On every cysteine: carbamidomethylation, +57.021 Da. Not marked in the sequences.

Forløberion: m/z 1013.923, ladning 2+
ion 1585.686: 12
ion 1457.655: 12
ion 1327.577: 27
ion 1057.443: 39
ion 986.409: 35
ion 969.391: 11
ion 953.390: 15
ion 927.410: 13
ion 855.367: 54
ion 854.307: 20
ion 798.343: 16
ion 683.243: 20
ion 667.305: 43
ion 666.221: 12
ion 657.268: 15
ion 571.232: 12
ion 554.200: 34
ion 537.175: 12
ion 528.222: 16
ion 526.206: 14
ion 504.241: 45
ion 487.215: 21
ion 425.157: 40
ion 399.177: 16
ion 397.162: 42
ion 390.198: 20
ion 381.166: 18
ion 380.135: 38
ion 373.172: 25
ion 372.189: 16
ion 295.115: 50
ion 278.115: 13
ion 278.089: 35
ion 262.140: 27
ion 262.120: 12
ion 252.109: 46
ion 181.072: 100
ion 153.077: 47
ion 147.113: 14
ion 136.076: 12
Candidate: [Carbamyl]-HNFEEGGGVAMGMYNQDK (firm)
PTMs: carbamylation on the N-terminus
Formula: C84H123N25O30S2
Calculated monoisotopic mass: 2025.8309 Da
Organism: Homo sapiens
Observed mass: 2025.831 Da
Stretches of unproven order: F3-E5, G6-V9
Explained peaks:
Y immonium: 136.076
y(1): 147.113
a(1): 153.077
b(1): 181.072
NF internal: 262.120
y(2): 262.140
b(2)-NH3: 278.089
YN internal: 278.115
b(2): 295.115
y(3)-H2O: 372.189
y(3)-NH3: 373.172
y(3): 390.198
b(3)-NH3: 425.157
y(4)-NH3: 487.215
y(4): 504.241
b(4)-NH3: 554.200
y(5): 667.305
b(5)-NH3: 683.243
y(6): 798.343
b(8)-NH3: 854.307
y(7): 855.367
y(8): 986.409
y(9): 1057.443
y(13): 1327.577

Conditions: Organism(s): Homo sapiens. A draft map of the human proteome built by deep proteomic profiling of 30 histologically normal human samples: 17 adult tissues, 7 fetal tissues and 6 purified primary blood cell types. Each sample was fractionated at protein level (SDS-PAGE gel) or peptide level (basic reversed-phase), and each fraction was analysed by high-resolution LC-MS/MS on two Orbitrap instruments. Recorded for this sample: clinical group: histologically normal; time: adult; material: monocytes; extract: basic reversed-phase peptide fractionation; method: basic reversed-phase fractionation, LTQ Orbitrap Elite; fraction: 20. Frag. method: HCD.